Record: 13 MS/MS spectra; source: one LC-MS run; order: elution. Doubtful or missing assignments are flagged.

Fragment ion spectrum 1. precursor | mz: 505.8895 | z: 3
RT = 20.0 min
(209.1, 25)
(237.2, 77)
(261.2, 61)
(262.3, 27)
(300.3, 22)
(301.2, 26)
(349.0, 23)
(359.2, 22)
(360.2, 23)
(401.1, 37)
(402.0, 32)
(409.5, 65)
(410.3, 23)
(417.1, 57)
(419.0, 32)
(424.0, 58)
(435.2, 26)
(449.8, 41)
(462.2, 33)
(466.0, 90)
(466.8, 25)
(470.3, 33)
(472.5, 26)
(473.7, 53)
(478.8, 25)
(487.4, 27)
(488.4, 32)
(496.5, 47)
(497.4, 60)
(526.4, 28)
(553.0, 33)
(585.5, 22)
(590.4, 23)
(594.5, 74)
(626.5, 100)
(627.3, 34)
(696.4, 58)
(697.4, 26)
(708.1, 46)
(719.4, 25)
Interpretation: TYM(+15.99)DGDYKGQHGK
Match confidence: 0.98
Other possibilities: nothing close
Theoretical neutral mass: 1514.6460 Da
Matched intensity: 23%
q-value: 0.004
Assignments:
(209.1, 25) (unknown)
(237.2, 77) (a(2))
(261.2, 61) (unknown)
(262.3, 27) (unknown)
(300.3, 22) (unknown)
(301.2, 26) (unknown)
(349.0, 23) (unknown)
(359.2, 22) (unknown)
(360.2, 23) (unknown)
(401.1, 37) (unknown)
(402.0, 32) (unknown)
(409.5, 65) (y(7)^2+)
(410.3, 23) (unknown)
(417.1, 57) (unknown)
(419.0, 32) (unknown)
(424.0, 58) (unknown)
(435.2, 26) (unknown)
(449.8, 41) (unknown)
(462.2, 33) (unknown)
(466.0, 90) (unknown)
(466.8, 25) (unknown)
(470.3, 33) (unknown)
(472.5, 26) (y(12)^3+)
(473.7, 53) (unknown)
(478.8, 25) (unknown)
(487.4, 27) (unknown)
(488.4, 32) (unknown)
(496.5, 47) (unknown)
(497.4, 60) (unknown)
(526.4, 28) (y(5))
(553.0, 33) (y(10)^2+)
(585.5, 22) (unknown)
(590.4, 23) (unknown)
(594.5, 74) (unknown)
(626.5, 100) (y(11)^2+)
(627.3, 34) (unknown)
(696.4, 58) (unknown)
(697.4, 26) (unknown)
(708.1, 46) (y(12)^2+)
(719.4, 25) (unknown)

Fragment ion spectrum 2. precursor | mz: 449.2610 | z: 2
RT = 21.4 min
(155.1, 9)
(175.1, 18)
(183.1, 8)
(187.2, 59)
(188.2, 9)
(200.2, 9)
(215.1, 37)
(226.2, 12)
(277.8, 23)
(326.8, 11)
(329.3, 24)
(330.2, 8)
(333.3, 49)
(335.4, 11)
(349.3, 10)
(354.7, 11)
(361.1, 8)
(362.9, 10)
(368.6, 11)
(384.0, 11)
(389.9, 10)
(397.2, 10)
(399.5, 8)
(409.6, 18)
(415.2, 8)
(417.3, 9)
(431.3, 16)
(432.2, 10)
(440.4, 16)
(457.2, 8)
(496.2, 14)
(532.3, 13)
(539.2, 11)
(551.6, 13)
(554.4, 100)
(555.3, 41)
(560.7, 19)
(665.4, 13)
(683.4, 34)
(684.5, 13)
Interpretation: TLEPKPGR
Match confidence: 0.99
Other possibilities: nothing close
Theoretical neutral mass: 896.5080 Da
Matched intensity: 53%
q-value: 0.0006
Assignments:
(155.1, 9) (unknown)
(175.1, 18) (y(1))
(183.1, 8) (unknown)
(187.2, 59) (a(2))
(188.2, 9) (unknown)
(200.2, 9) (unknown)
(215.1, 37) (b(2))
(226.2, 12) (unknown)
(277.8, 23) (y(5)^2+)
(326.8, 11) (unknown)
(329.3, 24) (y(3))
(330.2, 8) (unknown)
(333.3, 49) (unknown)
(335.4, 11) (unknown)
(349.3, 10) (unknown)
(354.7, 11) (unknown)
(361.1, 8) (unknown)
(362.9, 10) (unknown)
(368.6, 11) (unknown)
(384.0, 11) (unknown)
(389.9, 10) (unknown)
(397.2, 10) (unknown)
(399.5, 8) (unknown)
(409.6, 18) (unknown)
(415.2, 8) (unknown)
(417.3, 9) (unknown)
(431.3, 16) (unknown)
(432.2, 10) (unknown)
(440.4, 16) (precursor-H2O^2+)
(457.2, 8) (y(4))
(496.2, 14) (unknown)
(532.3, 13) (unknown)
(539.2, 11) (unknown)
(551.6, 13) (unknown)
(554.4, 100) (y(5))
(555.3, 41) (y(5) isotope)
(560.7, 19) (unknown)
(665.4, 13) (y(6)-H2O)
(683.4, 34) (y(6))
(684.5, 13) (y(6) isotope)

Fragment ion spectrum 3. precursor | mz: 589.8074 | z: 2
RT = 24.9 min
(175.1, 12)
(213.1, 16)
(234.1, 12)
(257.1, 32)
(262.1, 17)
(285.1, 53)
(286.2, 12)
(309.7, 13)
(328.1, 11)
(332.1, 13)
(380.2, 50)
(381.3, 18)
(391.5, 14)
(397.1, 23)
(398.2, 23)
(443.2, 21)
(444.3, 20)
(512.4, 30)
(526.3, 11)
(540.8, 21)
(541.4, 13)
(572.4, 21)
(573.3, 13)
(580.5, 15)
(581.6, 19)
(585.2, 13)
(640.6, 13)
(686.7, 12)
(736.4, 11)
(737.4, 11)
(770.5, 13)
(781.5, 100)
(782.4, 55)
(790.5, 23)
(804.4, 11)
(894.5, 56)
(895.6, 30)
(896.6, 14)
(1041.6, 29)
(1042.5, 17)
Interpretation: HFLPVHGESR
Match confidence: 0.99
Other possibilities: nothing close
Theoretical neutral mass: 1177.5992 Da
Matched intensity: 57%
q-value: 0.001
Assignments:
(175.1, 12) (y(1))
(213.1, 16) (unknown)
(234.1, 12) (unknown)
(257.1, 32) (a(2))
(262.1, 17) (y(2))
(285.1, 53) (b(2))
(286.2, 12) (unknown)
(309.7, 13) (unknown)
(328.1, 11) (unknown)
(332.1, 13) (unknown)
(380.2, 50) (b(3)-H2O)
(381.3, 18) (b(3)-H2O isotope)
(391.5, 14) (y(7)^2+)
(397.1, 23) (unknown)
(398.2, 23) (b(3))
(443.2, 21) (unknown)
(444.3, 20) (unknown)
(512.4, 30) (unknown)
(526.3, 11) (unknown)
(540.8, 21) (unknown)
(541.4, 13) (unknown)
(572.4, 21) (unknown)
(573.3, 13) (unknown)
(580.5, 15) (unknown)
(581.6, 19) (unknown)
(585.2, 13) (y(5))
(640.6, 13) (unknown)
(686.7, 12) (unknown)
(736.4, 11) (unknown)
(737.4, 11) (unknown)
(770.5, 13) (unknown)
(781.5, 100) (y(7))
(782.4, 55) (y(7) isotope)
(790.5, 23) (unknown)
(804.4, 11) (unknown)
(894.5, 56) (y(8))
(895.6, 30) (y(8) isotope)
(896.6, 14) (unknown)
(1041.6, 29) (y(9))
(1042.5, 17) (y(9) isotope)

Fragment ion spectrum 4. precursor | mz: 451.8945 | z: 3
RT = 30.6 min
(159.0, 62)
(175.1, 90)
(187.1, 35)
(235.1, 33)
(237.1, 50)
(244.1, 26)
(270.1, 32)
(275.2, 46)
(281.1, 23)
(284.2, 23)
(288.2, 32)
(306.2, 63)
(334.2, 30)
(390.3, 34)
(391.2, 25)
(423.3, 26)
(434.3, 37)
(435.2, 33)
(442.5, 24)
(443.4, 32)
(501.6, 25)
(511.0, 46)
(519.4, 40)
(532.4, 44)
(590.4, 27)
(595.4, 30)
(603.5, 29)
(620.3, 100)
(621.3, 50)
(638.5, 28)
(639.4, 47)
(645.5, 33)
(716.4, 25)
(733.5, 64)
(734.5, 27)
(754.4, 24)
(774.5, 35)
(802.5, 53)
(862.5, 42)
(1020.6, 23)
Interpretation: FWGTELTEDKK
Match confidence: 0.99
Other possibilities: nothing close
Theoretical neutral mass: 1352.6612 Da
Matched intensity: 43%
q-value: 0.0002
Assignments:
(159.0, 62) (imm(W))
(175.1, 90) (unknown)
(187.1, 35) (unknown)
(235.1, 33) (unknown)
(237.1, 50) (unknown)
(244.1, 26) (unknown)
(270.1, 32) (unknown)
(275.2, 46) (y(2))
(281.1, 23) (unknown)
(284.2, 23) (unknown)
(288.2, 32) (y(7)^3+)
(306.2, 63) (a(2))
(334.2, 30) (b(2))
(390.3, 34) (y(3))
(391.2, 25) (unknown)
(423.3, 26) (unknown)
(434.3, 37) (unknown)
(435.2, 33) (unknown)
(442.5, 24) (unknown)
(443.4, 32) (unknown)
(501.6, 25) (unknown)
(511.0, 46) (y(9)^2+)
(519.4, 40) (y(4))
(532.4, 44) (unknown)
(590.4, 27) (unknown)
(595.4, 30) (b(10)-H2O^2+ or y(10)-NH3^2+)
(603.5, 29) (unknown)
(620.3, 100) (y(5))
(621.3, 50) (unknown)
(638.5, 28) (unknown)
(639.4, 47) (unknown)
(645.5, 33) (unknown)
(716.4, 25) (y(6)-NH3 or b(6)-H2O)
(733.5, 64) (y(6))
(734.5, 27) (y(6) isotope)
(754.4, 24) (unknown)
(774.5, 35) (unknown)
(802.5, 53) (unknown)
(862.5, 42) (y(7))
(1020.6, 23) (y(9))

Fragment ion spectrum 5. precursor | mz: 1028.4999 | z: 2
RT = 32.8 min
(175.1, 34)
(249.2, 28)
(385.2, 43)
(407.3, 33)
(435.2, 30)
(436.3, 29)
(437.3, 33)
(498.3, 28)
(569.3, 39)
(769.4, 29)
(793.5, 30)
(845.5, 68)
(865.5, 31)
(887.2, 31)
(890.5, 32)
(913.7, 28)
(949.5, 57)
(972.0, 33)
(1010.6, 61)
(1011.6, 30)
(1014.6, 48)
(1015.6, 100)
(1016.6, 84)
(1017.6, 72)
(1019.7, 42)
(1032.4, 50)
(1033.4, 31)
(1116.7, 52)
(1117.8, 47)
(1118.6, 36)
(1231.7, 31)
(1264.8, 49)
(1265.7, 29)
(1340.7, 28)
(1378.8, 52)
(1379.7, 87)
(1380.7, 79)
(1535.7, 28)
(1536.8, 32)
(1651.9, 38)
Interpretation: SPVEGFVESDDTKYDVIR
Match confidence: 0.90
Other possibilities: nothing close
Theoretical neutral mass: 2054.9797 Da
Matched intensity: 16%
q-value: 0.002
Assignments:
(175.1, 34) (y(1))
(249.2, 28) (unknown)
(385.2, 43) (a(4))
(407.3, 33) (unknown)
(435.2, 30) (unknown)
(436.3, 29) (unknown)
(437.3, 33) (unknown)
(498.3, 28) (unknown)
(569.3, 39) (unknown)
(769.4, 29) (unknown)
(793.5, 30) (y(6))
(845.5, 68) (b(8))
(865.5, 31) (unknown)
(887.2, 31) (y(15)^2+)
(890.5, 32) (unknown)
(913.7, 28) (unknown)
(949.5, 57) (unknown)
(972.0, 33) (unknown)
(1010.6, 61) (unknown)
(1011.6, 30) (unknown)
(1014.6, 48) (unknown)
(1015.6, 100) (unknown)
(1016.6, 84) (unknown)
(1017.6, 72) (unknown)
(1019.7, 42) (precursor-H2O^2+)
(1032.4, 50) (unknown)
(1033.4, 31) (unknown)
(1116.7, 52) (unknown)
(1117.8, 47) (unknown)
(1118.6, 36) (unknown)
(1231.7, 31) (unknown)
(1264.8, 49) (unknown)
(1265.7, 29) (unknown)
(1340.7, 28) (y(11))
(1378.8, 52) (unknown)
(1379.7, 87) (unknown)
(1380.7, 79) (unknown)
(1535.7, 28) (unknown)
(1536.8, 32) (unknown)
(1651.9, 38) (unknown)

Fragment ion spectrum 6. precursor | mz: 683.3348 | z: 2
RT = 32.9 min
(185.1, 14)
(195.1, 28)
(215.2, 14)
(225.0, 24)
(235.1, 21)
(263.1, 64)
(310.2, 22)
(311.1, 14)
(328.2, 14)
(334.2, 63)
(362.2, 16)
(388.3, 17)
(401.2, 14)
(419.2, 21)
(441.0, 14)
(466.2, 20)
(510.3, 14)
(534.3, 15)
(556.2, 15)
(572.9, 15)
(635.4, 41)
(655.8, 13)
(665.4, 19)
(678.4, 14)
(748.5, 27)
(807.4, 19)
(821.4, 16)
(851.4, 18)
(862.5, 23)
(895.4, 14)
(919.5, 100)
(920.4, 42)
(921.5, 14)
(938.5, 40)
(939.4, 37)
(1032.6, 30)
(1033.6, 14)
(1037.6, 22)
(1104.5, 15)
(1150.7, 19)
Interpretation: FDALGNLTDGAGSK
Match confidence: 0.99
Other possibilities: nothing close
Theoretical neutral mass: 1364.6572 Da
Matched intensity: 50%
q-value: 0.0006
Assignments:
(185.1, 14) (unknown)
(195.1, 28) (unknown)
(215.2, 14) (unknown)
(225.0, 24) (unknown)
(235.1, 21) (a(2))
(263.1, 64) (b(2))
(310.2, 22) (unknown)
(311.1, 14) (unknown)
(328.2, 14) (unknown)
(334.2, 63) (b(3))
(362.2, 16) (y(4))
(388.3, 17) (unknown)
(401.2, 14) (y(5)-H2O)
(419.2, 21) (y(5))
(441.0, 14) (unknown)
(466.2, 20) (unknown)
(510.3, 14) (unknown)
(534.3, 15) (y(6))
(556.2, 15) (unknown)
(572.9, 15) (unknown)
(635.4, 41) (y(7))
(655.8, 13) (unknown)
(665.4, 19) (unknown)
(678.4, 14) (unknown)
(748.5, 27) (y(8))
(807.4, 19) (unknown)
(821.4, 16) (unknown)
(851.4, 18) (unknown)
(862.5, 23) (y(9))
(895.4, 14) (unknown)
(919.5, 100) (y(10))
(920.4, 42) (y(10) isotope)
(921.5, 14) (unknown)
(938.5, 40) (unknown)
(939.4, 37) (unknown)
(1032.6, 30) (y(11))
(1033.6, 14) (y(11) isotope)
(1037.6, 22) (unknown)
(1104.5, 15) (unknown)
(1150.7, 19) (unknown)

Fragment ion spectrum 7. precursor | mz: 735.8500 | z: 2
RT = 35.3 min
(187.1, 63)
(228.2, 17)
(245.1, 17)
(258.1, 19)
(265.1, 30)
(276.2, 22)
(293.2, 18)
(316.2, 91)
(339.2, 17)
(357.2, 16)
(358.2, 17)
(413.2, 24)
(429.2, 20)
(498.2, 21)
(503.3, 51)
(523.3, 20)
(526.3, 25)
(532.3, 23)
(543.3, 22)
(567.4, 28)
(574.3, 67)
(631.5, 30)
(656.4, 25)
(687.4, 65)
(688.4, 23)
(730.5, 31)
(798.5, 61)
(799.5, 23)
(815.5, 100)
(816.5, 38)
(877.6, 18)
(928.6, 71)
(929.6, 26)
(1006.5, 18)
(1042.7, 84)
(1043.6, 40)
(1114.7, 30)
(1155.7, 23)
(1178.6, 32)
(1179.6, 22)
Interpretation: YEGDEFVVLM(+15.99)PR
Match confidence: 0.90
Other possibilities: nothing close
Theoretical neutral mass: 1469.6861 Da
Matched intensity: 16%
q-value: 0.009
Assignments:
(187.1, 63) (unknown)
(228.2, 17) (unknown)
(245.1, 17) (unknown)
(258.1, 19) (unknown)
(265.1, 30) (a(2))
(276.2, 22) (unknown)
(293.2, 18) (b(2))
(316.2, 91) (unknown)
(339.2, 17) (unknown)
(357.2, 16) (unknown)
(358.2, 17) (unknown)
(413.2, 24) (unknown)
(429.2, 20) (unknown)
(498.2, 21) (unknown)
(503.3, 51) (unknown)
(523.3, 20) (unknown)
(526.3, 25) (unknown)
(532.3, 23) (y(4))
(543.3, 22) (unknown)
(567.4, 28) (unknown)
(574.3, 67) (unknown)
(631.5, 30) (y(5))
(656.4, 25) (unknown)
(687.4, 65) (unknown)
(688.4, 23) (unknown)
(730.5, 31) (y(6))
(798.5, 61) (unknown)
(799.5, 23) (unknown)
(815.5, 100) (unknown)
(816.5, 38) (unknown)
(877.6, 18) (y(7))
(928.6, 71) (unknown)
(929.6, 26) (unknown)
(1006.5, 18) (y(8))
(1042.7, 84) (unknown)
(1043.6, 40) (unknown)
(1114.7, 30) (unknown)
(1155.7, 23) (unknown)
(1178.6, 32) (y(10))
(1179.6, 22) (y(10) isotope)

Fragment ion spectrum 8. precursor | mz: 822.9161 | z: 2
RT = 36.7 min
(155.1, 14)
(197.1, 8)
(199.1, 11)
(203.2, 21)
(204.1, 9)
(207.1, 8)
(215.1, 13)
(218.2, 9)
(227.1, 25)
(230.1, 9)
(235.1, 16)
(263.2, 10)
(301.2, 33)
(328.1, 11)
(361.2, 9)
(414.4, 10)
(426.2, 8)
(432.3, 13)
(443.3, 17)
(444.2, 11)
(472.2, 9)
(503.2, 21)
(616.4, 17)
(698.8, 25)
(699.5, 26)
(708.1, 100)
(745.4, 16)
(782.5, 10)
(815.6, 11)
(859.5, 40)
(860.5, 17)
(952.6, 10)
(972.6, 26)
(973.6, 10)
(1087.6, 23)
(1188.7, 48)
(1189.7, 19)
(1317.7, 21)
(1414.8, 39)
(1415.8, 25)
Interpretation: VMPETDLNELAASVR
Match confidence: 0.99
Other possibilities: nothing close
Theoretical neutral mass: 1643.8189 Da
Matched intensity: 62%
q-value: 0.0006
Assignments:
(155.1, 14) (unknown)
(197.1, 8) (unknown)
(199.1, 11) (unknown)
(203.2, 21) (a(2))
(204.1, 9) (unknown)
(207.1, 8) (unknown)
(215.1, 13) (unknown)
(218.2, 9) (unknown)
(227.1, 25) (unknown)
(230.1, 9) (unknown)
(235.1, 16) (unknown)
(263.2, 10) (unknown)
(301.2, 33) (unknown)
(328.1, 11) (b(3))
(361.2, 9) (y(3))
(414.4, 10) (y(4)-H2O)
(426.2, 8) (unknown)
(432.3, 13) (y(4))
(443.3, 17) (unknown)
(444.2, 11) (unknown)
(472.2, 9) (unknown)
(503.2, 21) (y(5))
(616.4, 17) (y(6))
(698.8, 25) (unknown)
(699.5, 26) (unknown)
(708.1, 100) (y(13)^2+)
(745.4, 16) (y(7))
(782.5, 10) (unknown)
(815.6, 11) (unknown)
(859.5, 40) (y(8))
(860.5, 17) (y(8) isotope)
(952.6, 10) (unknown)
(972.6, 26) (y(9))
(973.6, 10) (y(9) isotope)
(1087.6, 23) (y(10))
(1188.7, 48) (y(11))
(1189.7, 19) (y(11) isotope)
(1317.7, 21) (y(12))
(1414.8, 39) (y(13))
(1415.8, 25) (y(13) isotope)

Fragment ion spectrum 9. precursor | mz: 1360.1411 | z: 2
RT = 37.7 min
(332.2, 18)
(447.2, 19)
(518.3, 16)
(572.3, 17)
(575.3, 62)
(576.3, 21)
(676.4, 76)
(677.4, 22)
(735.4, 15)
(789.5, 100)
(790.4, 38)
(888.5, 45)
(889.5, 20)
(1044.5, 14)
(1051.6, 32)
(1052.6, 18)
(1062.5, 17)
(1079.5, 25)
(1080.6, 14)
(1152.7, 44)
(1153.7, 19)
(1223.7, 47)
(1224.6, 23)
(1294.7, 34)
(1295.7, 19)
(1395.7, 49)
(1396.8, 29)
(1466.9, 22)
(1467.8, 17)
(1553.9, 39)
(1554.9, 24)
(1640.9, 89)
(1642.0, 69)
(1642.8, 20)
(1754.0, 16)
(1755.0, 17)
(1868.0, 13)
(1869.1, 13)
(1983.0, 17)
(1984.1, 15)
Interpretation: GDTATGSFDNISSATAATYVLTGADQGK
Match confidence: 0.99
Other possibilities: nothing close
Theoretical neutral mass: 2718.2620 Da
Matched intensity: 96%
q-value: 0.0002
Assignments:
(332.2, 18) (y(3))
(447.2, 19) (y(4))
(518.3, 16) (y(5))
(572.3, 17) (b(7)-H2O)
(575.3, 62) (y(6))
(576.3, 21) (y(6) isotope)
(676.4, 76) (y(7))
(677.4, 22) (y(7) isotope)
(735.4, 15) (unknown)
(789.5, 100) (y(8))
(790.4, 38) (y(8) isotope)
(888.5, 45) (y(9))
(889.5, 20) (y(9) isotope)
(1044.5, 14) (unknown)
(1051.6, 32) (y(10))
(1052.6, 18) (y(10) isotope)
(1062.5, 17) (b(11)-NH3)
(1079.5, 25) (b(11))
(1080.6, 14) (b(11) isotope)
(1152.7, 44) (y(11))
(1153.7, 19) (y(11) isotope)
(1223.7, 47) (y(12))
(1224.6, 23) (y(12) isotope)
(1294.7, 34) (y(13))
(1295.7, 19) (y(13) isotope)
(1395.7, 49) (y(14))
(1396.8, 29) (y(14) isotope)
(1466.9, 22) (y(15))
(1467.8, 17) (y(15) isotope)
(1553.9, 39) (y(16))
(1554.9, 24) (y(16) isotope)
(1640.9, 89) (y(17))
(1642.0, 69) (y(17) isotope)
(1642.8, 20) (unknown)
(1754.0, 16) (y(18))
(1755.0, 17) (y(18) isotope)
(1868.0, 13) (y(19))
(1869.1, 13) (y(19) isotope)
(1983.0, 17) (y(20))
(1984.1, 15) (y(20) isotope)

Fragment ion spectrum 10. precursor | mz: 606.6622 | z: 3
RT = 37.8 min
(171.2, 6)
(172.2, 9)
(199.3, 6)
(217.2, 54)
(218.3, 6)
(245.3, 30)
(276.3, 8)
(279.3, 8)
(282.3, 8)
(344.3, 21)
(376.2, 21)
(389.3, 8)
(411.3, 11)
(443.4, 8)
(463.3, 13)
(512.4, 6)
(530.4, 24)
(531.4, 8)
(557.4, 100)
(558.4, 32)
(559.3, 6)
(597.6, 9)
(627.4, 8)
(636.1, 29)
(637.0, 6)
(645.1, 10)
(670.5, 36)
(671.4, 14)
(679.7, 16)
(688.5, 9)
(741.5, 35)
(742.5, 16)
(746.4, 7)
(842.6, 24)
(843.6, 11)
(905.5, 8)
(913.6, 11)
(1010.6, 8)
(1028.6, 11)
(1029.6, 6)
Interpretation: MIVVSPYDATAIPAIEK
Match confidence: 0.99
Other possibilities: nothing close
Theoretical neutral mass: 1816.9645 Da
Matched intensity: 84%
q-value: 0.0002
Assignments:
(171.2, 6) (unknown)
(172.2, 9) (unknown)
(199.3, 6) (unknown)
(217.2, 54) (a(2))
(218.3, 6) (unknown)
(245.3, 30) (b(2))
(276.3, 8) (y(2))
(279.3, 8) (y(5)^2+)
(282.3, 8) (unknown)
(344.3, 21) (b(3))
(376.2, 21) (unknown)
(389.3, 8) (y(3))
(411.3, 11) (unknown)
(443.4, 8) (b(4))
(463.3, 13) (unknown)
(512.4, 6) (b(5)-H2O)
(530.4, 24) (b(5))
(531.4, 8) (b(5) isotope)
(557.4, 100) (y(5))
(558.4, 32) (y(5) isotope)
(559.3, 6) (unknown)
(597.6, 9) (unknown)
(627.4, 8) (b(6))
(636.1, 29) (y(12)-H2O^2+)
(637.0, 6) (unknown)
(645.1, 10) (y(12)^2+)
(670.5, 36) (y(6))
(671.4, 14) (y(6) isotope)
(679.7, 16) (y(13)-H2O^2+ or b(13)^2+)
(688.5, 9) (y(13)^2+)
(741.5, 35) (y(7))
(742.5, 16) (y(7) isotope)
(746.4, 7) (unknown)
(842.6, 24) (y(8))
(843.6, 11) (y(8) isotope)
(905.5, 8) (b(8))
(913.6, 11) (y(9))
(1010.6, 8) (y(10)-H2O)
(1028.6, 11) (y(10))
(1029.6, 6) (y(10) isotope)

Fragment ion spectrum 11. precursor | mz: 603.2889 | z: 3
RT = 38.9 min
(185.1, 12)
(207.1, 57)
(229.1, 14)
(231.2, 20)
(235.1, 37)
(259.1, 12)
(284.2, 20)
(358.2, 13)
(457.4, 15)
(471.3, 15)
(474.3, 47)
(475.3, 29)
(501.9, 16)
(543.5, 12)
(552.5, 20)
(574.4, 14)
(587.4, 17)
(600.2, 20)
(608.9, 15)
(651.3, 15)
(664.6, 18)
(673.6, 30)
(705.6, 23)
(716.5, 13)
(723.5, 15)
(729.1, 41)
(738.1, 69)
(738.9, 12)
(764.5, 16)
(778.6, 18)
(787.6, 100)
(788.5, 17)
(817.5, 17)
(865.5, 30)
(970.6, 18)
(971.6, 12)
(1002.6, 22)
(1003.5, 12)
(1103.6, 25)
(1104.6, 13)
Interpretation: AYVEEITHTLEEMSR
Match confidence: 0.99
Other possibilities: nothing close
Theoretical neutral mass: 1806.8458 Da
Matched intensity: 60%
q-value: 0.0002
Assignments:
(185.1, 12) (unknown)
(207.1, 57) (a(2))
(229.1, 14) (unknown)
(231.2, 20) (unknown)
(235.1, 37) (b(2))
(259.1, 12) (unknown)
(284.2, 20) (unknown)
(358.2, 13) (unknown)
(457.4, 15) (unknown)
(471.3, 15) (unknown)
(474.3, 47) (unknown)
(475.3, 29) (unknown)
(501.9, 16) (y(8)^2+)
(543.5, 12) (y(9)-H2O^2+)
(552.5, 20) (y(9)^2+)
(574.4, 14) (unknown)
(587.4, 17) (unknown)
(600.2, 20) (unknown)
(608.9, 15) (y(10)^2+)
(651.3, 15) (y(5))
(664.6, 18) (y(11)-H2O^2+)
(673.6, 30) (y(11)^2+)
(705.6, 23) (unknown)
(716.5, 13) (unknown)
(723.5, 15) (unknown)
(729.1, 41) (y(12)-H2O^2+)
(738.1, 69) (y(12)^2+)
(738.9, 12) (unknown)
(764.5, 16) (y(6))
(778.6, 18) (unknown)
(787.6, 100) (y(13)^2+)
(788.5, 17) (unknown)
(817.5, 17) (b(14)^2+)
(865.5, 30) (y(7))
(970.6, 18) (unknown)
(971.6, 12) (unknown)
(1002.6, 22) (y(8))
(1003.5, 12) (y(8) isotope)
(1103.6, 25) (y(9))
(1104.6, 13) (y(9) isotope)

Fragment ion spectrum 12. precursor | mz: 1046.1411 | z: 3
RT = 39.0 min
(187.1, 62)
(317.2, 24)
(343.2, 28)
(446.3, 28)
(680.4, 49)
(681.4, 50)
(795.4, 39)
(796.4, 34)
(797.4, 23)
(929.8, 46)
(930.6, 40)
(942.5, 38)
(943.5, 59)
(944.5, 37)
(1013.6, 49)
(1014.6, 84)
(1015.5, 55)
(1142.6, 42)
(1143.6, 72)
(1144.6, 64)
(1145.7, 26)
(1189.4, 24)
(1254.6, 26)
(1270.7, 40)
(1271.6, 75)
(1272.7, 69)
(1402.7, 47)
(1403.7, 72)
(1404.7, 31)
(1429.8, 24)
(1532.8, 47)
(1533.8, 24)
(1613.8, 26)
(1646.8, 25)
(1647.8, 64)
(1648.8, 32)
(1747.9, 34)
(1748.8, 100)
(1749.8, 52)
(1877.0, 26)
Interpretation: NSDDQSLSAYLETVALSSETDKYDGDQGK
Match confidence: 0.60
Other possibilities: nothing close
Assignments:
(187.1, 62) (unknown)
(317.2, 24) (b(3))
(343.2, 28) (unknown)
(446.3, 28) (unknown)
(680.4, 49) (unknown)
(681.4, 50) (unknown)
(795.4, 39) (unknown)
(796.4, 34) (unknown)
(797.4, 23) (unknown)
(929.8, 46) (unknown)
(930.6, 40) (unknown)
(942.5, 38) (unknown)
(943.5, 59) (unknown)
(944.5, 37) (unknown)
(1013.6, 49) (unknown)
(1014.6, 84) (unknown)
(1015.5, 55) (unknown)
(1142.6, 42) (unknown)
(1143.6, 72) (unknown)
(1144.6, 64) (unknown)
(1145.7, 26) (unknown)
(1189.4, 24) (y(22)^2+)
(1254.6, 26) (unknown)
(1270.7, 40) (unknown)
(1271.6, 75) (unknown)
(1272.7, 69) (unknown)
(1402.7, 47) (unknown)
(1403.7, 72) (unknown)
(1404.7, 31) (unknown)
(1429.8, 24) (y(13))
(1532.8, 47) (unknown)
(1533.8, 24) (unknown)
(1613.8, 26) (y(15))
(1646.8, 25) (unknown)
(1647.8, 64) (unknown)
(1648.8, 32) (unknown)
(1747.9, 34) (unknown)
(1748.8, 100) (unknown)
(1749.8, 52) (unknown)
(1877.0, 26) (unknown)

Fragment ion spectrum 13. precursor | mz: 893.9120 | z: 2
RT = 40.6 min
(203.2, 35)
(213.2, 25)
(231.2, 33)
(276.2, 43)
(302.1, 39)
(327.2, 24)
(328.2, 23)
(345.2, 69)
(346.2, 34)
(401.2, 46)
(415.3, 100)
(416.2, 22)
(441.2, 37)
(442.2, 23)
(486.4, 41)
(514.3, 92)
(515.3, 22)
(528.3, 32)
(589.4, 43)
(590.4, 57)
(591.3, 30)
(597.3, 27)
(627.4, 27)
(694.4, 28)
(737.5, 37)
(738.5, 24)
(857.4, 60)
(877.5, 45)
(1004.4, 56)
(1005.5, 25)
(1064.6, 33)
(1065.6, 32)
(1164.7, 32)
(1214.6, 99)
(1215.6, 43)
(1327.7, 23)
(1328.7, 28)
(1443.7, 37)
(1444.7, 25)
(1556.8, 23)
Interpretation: MVIDNPLFYMGDDTR
Match confidence: 0.99
Other possibilities: nothing close
Theoretical neutral mass: 1785.8066 Da
Matched intensity: 39%
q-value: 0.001
Assignments:
(203.2, 35) (a(2))
(213.2, 25) (b(2)-H2O)
(231.2, 33) (b(2))
(276.2, 43) (y(2))
(302.1, 39) (unknown)
(327.2, 24) (b(3)-NH3)
(328.2, 23) (unknown)
(345.2, 69) (unknown)
(346.2, 34) (unknown)
(401.2, 46) (unknown)
(415.3, 100) (unknown)
(416.2, 22) (unknown)
(441.2, 37) (b(4)-H2O)
(442.2, 23) (unknown)
(486.4, 41) (unknown)
(514.3, 92) (unknown)
(515.3, 22) (unknown)
(528.3, 32) (unknown)
(589.4, 43) (unknown)
(590.4, 57) (unknown)
(591.3, 30) (unknown)
(597.3, 27) (unknown)
(627.4, 27) (unknown)
(694.4, 28) (y(6))
(737.5, 37) (unknown)
(738.5, 24) (unknown)
(857.4, 60) (y(7))
(877.5, 45) (unknown)
(1004.4, 56) (y(8))
(1005.5, 25) (y(8) isotope)
(1064.6, 33) (unknown)
(1065.6, 32) (unknown)
(1164.7, 32) (unknown)
(1214.6, 99) (y(10))
(1215.6, 43) (y(10) isotope)
(1327.7, 23) (unknown)
(1328.7, 28) (y(11))
(1443.7, 37) (y(12))
(1444.7, 25) (y(12) isotope)
(1556.8, 23) (y(13))

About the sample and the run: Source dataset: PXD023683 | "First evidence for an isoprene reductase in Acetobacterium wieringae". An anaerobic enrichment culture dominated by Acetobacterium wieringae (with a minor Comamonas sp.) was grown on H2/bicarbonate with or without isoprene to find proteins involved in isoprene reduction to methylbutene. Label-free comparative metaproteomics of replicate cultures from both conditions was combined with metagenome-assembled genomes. Digested with trypsin. MS/MS on Orbitrap Fusion Lumos, fragmentation by HCD. The fragment scans are low resolution (about ±0.5 m/z).